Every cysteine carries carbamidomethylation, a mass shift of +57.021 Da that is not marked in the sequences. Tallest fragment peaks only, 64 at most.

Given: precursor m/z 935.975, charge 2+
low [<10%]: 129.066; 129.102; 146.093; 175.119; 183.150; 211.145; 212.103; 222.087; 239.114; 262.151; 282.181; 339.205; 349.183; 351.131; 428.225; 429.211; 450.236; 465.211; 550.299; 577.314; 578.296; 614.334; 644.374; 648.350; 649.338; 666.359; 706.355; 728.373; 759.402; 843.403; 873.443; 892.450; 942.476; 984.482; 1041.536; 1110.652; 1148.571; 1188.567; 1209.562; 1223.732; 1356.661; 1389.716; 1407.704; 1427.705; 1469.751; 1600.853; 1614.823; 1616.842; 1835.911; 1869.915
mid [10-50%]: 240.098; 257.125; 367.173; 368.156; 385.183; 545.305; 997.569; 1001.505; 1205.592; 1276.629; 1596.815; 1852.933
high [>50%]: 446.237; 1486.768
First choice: QQQPLAGFQNDVVPSSR 0.99
Mods: none
Share of listed intensity explained: 80%
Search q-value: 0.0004
Taxon: Enterobacter cloacae
Peak labels: 175.119 y(1)+, 262.151 y(2)+, 349.183 y(3)+, 446.237 y(4)+, 545.305 y(5)+, 644.374 y(6)+, 759.402 y(7)+, 873.443 y(8)+, 1001.505 y(9)+, 1148.571 y(10)+, 1205.592 y(11)+, 1276.629 y(12)+, 1389.716 y(13)+, 1486.768 y(14)+, 1614.823 y(15)+, 257.125 b(2)+, 385.183 b(3)+, 666.359 b(6)+, 428.225 y(4)-H2O+, 429.211 y(4)-NH3+, 984.482 y(9)-NH3+, 1188.567 y(11)-NH3+, 1469.751 y(14)-NH3+, 1596.815 y(15)-H2O+, 239.114 b(2)-H2O+, 240.098 b(2)-NH3+, 367.173 b(3)-H2O+, 368.156 b(3)-NH3+, 465.211 b(4)-NH3+, 577.314 b(5)-H2O+, 578.296 b(5)-NH3+, 648.350 b(6)-H2O+, 649.338 b(6)-NH3+, 706.355 b(7)-NH3+, 1209.562 b(11)-H2O+, 1407.704 b(13)-H2O+, 129.066 int. AG, 183.150 int. PL-CO, 211.145 int. PL, 282.181 int. PLA, 339.205 int. QPL, 614.334 int. PLAGFQ

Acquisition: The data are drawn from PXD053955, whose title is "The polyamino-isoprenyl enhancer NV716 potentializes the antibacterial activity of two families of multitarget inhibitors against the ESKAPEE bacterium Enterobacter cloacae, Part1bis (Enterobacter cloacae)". The sample was prepared from Enterobacter cloacae. Sample conditions: strain: ATCC 23355; material: cell lysate; extract: streptavidin enrichment of click-labelled proteins. enzyme=trypsin. For these measurements the instrument was Q Exactive Plus. Where isotope peaks gave a fragment's charge, it was converted to its singly charged m/z.